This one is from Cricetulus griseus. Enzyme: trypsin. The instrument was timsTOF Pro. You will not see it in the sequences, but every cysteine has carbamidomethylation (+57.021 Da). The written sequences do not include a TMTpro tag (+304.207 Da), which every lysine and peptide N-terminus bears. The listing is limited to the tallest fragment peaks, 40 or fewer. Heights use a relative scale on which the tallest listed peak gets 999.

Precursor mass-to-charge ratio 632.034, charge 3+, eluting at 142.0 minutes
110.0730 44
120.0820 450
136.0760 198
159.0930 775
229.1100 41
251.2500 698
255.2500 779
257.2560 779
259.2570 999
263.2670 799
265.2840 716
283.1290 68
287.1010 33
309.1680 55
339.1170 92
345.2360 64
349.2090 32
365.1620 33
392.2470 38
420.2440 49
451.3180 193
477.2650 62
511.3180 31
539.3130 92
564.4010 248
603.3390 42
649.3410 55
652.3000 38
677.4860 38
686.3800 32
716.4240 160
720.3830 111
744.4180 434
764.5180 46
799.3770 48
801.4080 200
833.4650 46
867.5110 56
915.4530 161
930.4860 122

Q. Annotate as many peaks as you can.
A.
- 159.0930: W immonium
- 392.2470: a1+
- 420.2440: b1+
- 451.3180: y1+
- 477.2650: b2+
- 564.4010: y2+
- 677.4860: y3+
- 716.4240: a5+
- 744.4180: b5+
- 764.5180: y4+

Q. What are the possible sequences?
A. DGPGLWEASLLK, probability 0.99